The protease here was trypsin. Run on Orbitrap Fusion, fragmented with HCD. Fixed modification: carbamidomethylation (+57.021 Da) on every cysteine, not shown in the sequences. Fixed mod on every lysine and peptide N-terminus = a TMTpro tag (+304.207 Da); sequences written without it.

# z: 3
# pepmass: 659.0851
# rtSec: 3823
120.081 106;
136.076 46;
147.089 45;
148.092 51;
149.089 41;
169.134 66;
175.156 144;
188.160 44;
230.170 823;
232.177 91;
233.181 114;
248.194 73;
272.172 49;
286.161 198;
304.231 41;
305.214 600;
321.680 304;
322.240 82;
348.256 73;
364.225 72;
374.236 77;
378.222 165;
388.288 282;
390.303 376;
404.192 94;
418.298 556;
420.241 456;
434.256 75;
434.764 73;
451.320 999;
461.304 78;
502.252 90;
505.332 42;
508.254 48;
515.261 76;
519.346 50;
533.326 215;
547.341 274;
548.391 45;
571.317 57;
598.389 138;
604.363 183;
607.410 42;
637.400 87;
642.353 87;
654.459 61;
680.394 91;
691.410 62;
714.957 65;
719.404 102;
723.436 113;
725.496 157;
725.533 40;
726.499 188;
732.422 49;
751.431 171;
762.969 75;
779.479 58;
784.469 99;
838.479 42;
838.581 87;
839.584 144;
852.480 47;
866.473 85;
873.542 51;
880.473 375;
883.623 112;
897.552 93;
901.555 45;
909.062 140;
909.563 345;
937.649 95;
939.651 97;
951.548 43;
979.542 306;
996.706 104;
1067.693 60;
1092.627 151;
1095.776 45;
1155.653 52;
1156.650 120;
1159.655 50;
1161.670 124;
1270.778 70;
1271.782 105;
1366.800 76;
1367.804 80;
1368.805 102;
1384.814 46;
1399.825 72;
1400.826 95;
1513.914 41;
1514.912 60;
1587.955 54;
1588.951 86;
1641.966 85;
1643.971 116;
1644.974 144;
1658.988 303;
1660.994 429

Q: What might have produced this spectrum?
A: IEGFEVLKK (prob. 0.99)

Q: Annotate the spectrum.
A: 451.320 -> y1; 305.214 -> cleaved tag; 418.298 -> b1; 390.303 -> a1; 880.473 -> b5; 979.542 -> b6; 547.341 -> b2; 604.363 -> b3; 751.431 -> b4; 1092.627 -> b7; 723.436 -> a4; 883.623 -> y2; 120.081 -> immonium F; 996.706 -> y3; 762.969 -> b8^2; 714.957 -> y7^2; 779.479 -> y8^2; 519.346 -> a2; 852.480 -> a5; 548.391 -> y4^2; 1095.776 -> y4; 951.548 -> a6

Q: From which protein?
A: Protein phosphatase 1 regulatory subunit 7 (Ppp1r7, Q5HZV9), residues 91 to 99 (shared; other genes: 1).

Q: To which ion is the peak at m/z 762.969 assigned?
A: The peak at m/z 762.969 is b8^2: the first 8 residues (IEGFEVLK), charge 2+.